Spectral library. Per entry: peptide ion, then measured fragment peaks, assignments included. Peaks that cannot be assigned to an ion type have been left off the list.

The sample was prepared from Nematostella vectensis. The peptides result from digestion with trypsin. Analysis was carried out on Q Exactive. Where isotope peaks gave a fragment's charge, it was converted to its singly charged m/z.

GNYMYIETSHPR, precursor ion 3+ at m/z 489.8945
• 102.056 : 19 immonium E
• 104.053 : 79 immonium M
• 110.071 : 101 immonium H
• 136.076 : 1000 immonium Y
• 144.076 : 28 a2
• 155.045 : 171 b2-NH3
• 172.072 : 267 b2
• 175.119 : 70 y1
• 215.139 : 57 internal-IE-CO
• 243.133 : 67 internal-IE
• 248.634 : 14 y4++
• 249.160 : 461 internal-YI-CO
• 267.116 : 431 internal-YM-CO
• 272.171 : 247 y2
• 277.155 : 128 internal-YI
• 295.111 : 251 internal-YM
• 307.139 : 17 a3
• 318.108 : 66 b3-NH3
• 335.135 : 97 b3
• 363.679 : 37 y6++
• 406.197 : 15 internal-YIE
• 408.196 : 20 internal-MYI
• 409.232 : 92 y3
• 411.217 : 14 y7-H2O++
• 458.172 : 12 internal-YMY
• 492.751 : 21 y8-H2O++
• 496.261 : 126 y4
• 597.311 : 383 y5
• 708.343 : 169 y6-H2O
• 726.351 : 788 y6
• 839.437 : 384 y7
• 1002.498 : 405 y8
• 1133.540 : 84 y9
Confidence: 0.99

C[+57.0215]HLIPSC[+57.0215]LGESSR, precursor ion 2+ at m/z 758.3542
• 110.071 : 56 immonium H
• 175.119 : 41 y1
• 251.151 : 15 internal-HL
• 270.102 : 27 a2
• 280.086 : 21 b2-H2O
• 298.097 : 527 b2
• 349.184 : 34 y3
• 393.174 : 31 b3-H2O
• 411.181 : 683 b3
• 496.271 : 54 a4
• 524.266 : 191 b4
• 535.247 : 18 y5
• 749.352 : 36 precursor-H2O++
• 992.444 : 1000 y9
• 1105.529 : 234 y10
• 1218.613 : 192 y11
• 1355.670 : 25 y12
Confidence: 0.99